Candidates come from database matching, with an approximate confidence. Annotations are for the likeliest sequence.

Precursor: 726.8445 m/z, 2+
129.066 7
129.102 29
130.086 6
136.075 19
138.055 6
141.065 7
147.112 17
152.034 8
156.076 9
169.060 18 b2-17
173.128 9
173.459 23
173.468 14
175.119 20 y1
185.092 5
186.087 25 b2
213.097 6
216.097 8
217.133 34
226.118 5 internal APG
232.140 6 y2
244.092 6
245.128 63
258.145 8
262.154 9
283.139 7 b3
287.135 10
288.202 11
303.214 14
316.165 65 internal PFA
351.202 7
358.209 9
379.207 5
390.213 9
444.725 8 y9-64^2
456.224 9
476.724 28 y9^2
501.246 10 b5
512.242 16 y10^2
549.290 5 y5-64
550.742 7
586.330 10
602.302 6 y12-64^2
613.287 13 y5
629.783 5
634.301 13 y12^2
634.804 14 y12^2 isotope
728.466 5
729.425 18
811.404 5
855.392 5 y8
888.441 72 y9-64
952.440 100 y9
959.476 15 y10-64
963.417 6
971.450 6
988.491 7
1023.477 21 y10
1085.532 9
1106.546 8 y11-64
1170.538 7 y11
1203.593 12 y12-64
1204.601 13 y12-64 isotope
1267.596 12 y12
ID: GQPFAPGANPM[+15.9949]HGR
Confidence in the match: 0.99
Formula: C62H93N21O18S | Calculated mass: 1451.6728 Da | Precursor mass error: +1.1 ppm | Share of listed intensity explained: 54% | Backbone bonds with an ion: 8 of 13

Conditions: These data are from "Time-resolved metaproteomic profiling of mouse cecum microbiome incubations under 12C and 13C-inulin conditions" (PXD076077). The peptides result from digestion with trypsin. Instrument = Orbitrap Fusion; fragmentation = HCD.